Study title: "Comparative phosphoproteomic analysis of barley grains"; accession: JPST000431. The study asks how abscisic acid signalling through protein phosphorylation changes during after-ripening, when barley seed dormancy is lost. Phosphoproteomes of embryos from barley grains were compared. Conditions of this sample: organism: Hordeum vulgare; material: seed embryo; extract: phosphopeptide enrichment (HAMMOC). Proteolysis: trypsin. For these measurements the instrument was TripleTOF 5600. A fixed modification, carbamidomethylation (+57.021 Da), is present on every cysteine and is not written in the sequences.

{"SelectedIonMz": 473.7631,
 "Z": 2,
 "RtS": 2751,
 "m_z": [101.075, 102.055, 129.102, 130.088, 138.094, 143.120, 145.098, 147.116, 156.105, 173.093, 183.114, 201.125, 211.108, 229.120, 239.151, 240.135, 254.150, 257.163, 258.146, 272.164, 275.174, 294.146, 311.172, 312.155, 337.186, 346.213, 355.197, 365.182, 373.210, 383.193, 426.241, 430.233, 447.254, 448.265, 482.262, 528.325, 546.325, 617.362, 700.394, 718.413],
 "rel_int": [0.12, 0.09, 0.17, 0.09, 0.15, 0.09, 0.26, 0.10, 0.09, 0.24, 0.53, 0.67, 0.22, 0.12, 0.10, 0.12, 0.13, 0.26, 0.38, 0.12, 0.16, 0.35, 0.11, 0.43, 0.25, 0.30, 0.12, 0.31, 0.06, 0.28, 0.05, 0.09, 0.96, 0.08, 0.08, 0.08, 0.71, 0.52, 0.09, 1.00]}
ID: EVTAVTAQK (confidence 99%)
PTMs: none
Chemical formula: C40H71N11O15
Calculated mass: 945.5131 Da
Precursor mass error: -1.5 ppm
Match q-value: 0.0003
Matched peaks:
102.06 → a1
129.10 → y1-H2O
130.09 → y1-NH3
145.10 → int. TA-CO
147.12 → y1
173.09 → int. TA
201.13 → a2
211.11 → b2-H2O
229.12 → b2
254.15 → int. VTA-H2O
257.16 → y2-H2O
258.15 → y2-NH3
272.16 → int. VTA
275.17 → y2
312.16 → b3-H2O
346.21 → y3
373.21 → int. TAVT
383.19 → b4-H2O
430.23 → y4-NH3
447.25 → y4
482.26 → b5-H2O
528.33 → y5-H2O
546.33 → y5
617.36 → y6
700.39 → y7-H2O
718.41 → y7